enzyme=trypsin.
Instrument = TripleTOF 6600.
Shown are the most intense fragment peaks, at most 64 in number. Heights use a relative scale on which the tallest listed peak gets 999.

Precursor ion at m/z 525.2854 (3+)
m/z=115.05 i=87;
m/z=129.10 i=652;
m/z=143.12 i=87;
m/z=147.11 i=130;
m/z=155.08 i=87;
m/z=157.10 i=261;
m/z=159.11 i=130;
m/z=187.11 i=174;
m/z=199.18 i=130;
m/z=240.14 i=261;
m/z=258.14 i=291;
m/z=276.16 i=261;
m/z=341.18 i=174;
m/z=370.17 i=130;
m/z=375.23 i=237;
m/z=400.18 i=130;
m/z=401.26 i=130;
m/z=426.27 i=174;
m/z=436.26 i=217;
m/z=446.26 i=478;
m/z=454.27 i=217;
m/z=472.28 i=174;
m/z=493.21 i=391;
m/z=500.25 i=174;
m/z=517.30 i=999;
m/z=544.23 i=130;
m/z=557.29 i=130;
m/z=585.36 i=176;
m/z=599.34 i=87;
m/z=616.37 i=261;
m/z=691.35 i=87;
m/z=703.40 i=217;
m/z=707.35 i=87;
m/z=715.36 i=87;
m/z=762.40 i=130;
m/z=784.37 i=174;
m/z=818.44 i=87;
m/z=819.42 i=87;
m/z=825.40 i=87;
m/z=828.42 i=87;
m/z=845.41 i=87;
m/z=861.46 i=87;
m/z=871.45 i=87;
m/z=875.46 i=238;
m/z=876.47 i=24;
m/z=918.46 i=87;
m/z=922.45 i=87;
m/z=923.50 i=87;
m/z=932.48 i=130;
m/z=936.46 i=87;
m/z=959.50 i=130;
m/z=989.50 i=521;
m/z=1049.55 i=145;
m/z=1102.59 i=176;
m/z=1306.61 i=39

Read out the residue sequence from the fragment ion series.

From precursor m/z 525.2854 and charge 3+, the neutral mass comes to 1572.834 Da.

The y-ion series, read from the C-terminus, with a start of 19.018 (water plus a proton):
y1 147.11: +128.09 = K
y2 276.16: +129.05 = E
y3 375.23: +99.07 = V
y4 446.26: +71.03 = A
y5 517.30: +71.04 = A
y6 616.37: +99.07 = V
y7 703.40: +87.03 = S
y8 818.44: +115.04 = D
y9 875.46: +57.02 = G
y10 932.48: +57.02 = G
y11 989.50: +57.02 = G
y12 1102.59: +113.09 = L/I
From the final y ion to the full peptide (MH+): 471.25 = a gap that this step does not resolve

With a proton (1.007) as the starting point, the b ladder from the N-terminus reads:
b(n) 157.10: +156.09 = possibly R, or G + V
b(n) 258.14: +101.04 = T
b(n) 472.28: +214.14 = possibly L/I + T
b(n) 585.36: +113.08 = L/I
b(n) 871.45: +286.09 = a gap that this step does not resolve

Sequence with mass gaps: <gap 156.09>T<gap 214.14>LGGGDSVAAVEK. L stands for leucine or isoleucine, which have the same mass.

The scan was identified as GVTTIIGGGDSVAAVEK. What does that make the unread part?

156.09: GV, 156.090 by calculation
214.14: TI, 214.132 by calculation
Calculated mass 1572.836 Da; observed 1572.834 Da.

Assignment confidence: confident
Peak assignments:
147.11  y1
276.16  y2
375.23  y3
446.26  y4
517.30  y5
616.37  y6
703.40  y7
818.44  y8
875.46  y9
932.48  y10
989.50  y11
1102.59  y12
157.10  b2
258.14  b3
472.28  b5
585.36  b6
871.45  b10
599.34  y6-NH3
240.14  b3-H2O
341.18  b4-H2O
454.27  b5-H2O
129.10  a2
187.11  internal SV